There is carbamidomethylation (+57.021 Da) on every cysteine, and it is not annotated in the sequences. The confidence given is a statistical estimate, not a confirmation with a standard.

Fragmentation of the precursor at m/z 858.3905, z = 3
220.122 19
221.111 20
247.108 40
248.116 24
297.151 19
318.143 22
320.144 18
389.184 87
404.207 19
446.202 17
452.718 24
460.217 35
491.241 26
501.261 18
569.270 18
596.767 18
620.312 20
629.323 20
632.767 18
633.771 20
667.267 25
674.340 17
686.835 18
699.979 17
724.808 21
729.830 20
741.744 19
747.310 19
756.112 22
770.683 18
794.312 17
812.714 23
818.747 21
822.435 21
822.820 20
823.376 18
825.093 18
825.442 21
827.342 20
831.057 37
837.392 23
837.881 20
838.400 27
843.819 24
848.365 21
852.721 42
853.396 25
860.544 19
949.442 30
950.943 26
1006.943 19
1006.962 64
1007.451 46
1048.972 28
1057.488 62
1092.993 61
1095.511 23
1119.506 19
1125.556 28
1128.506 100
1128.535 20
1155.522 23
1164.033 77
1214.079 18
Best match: M(+15.99)VAAATN(+0.98)NLCEAANAAVQGHASQEK
Certainty: 65%
Other candidates: M(+15.99)VAAATNN(+0.98)LCEAANAAVQGHASQEK (prob. 15%); M(+15.99)VAAATNNLCEAAN(+0.98)AAVQGHASQEK (prob. 10%)
Precursor neutral mass: 2572.150 Da
Peak assignments, assuming the first:
- 404.21: y3
- 491.24: y4
- 1125.56: y11
- 620.31: y12 2+
- 949.44: y18 2+
- 1006.96: y19 2+
- 1057.49: y20 2+
- 1092.99: y21 2+
- 1128.51: y22 2+
- 1164.03: y23 2+
- 247.11: b2
- 318.14: b3
- 389.18: b4
- 460.22: b5
- 1048.97: y20-NH3 2+
- 1119.51: y22-H2O 2+
- 1155.52: y23-NH3 2+
- 852.72: parent-NH3 3+

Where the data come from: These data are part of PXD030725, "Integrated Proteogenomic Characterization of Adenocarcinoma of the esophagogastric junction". Sample source (organism): Homo sapiens. enzyme=trypsin. The instrument in this experiment was autoflex.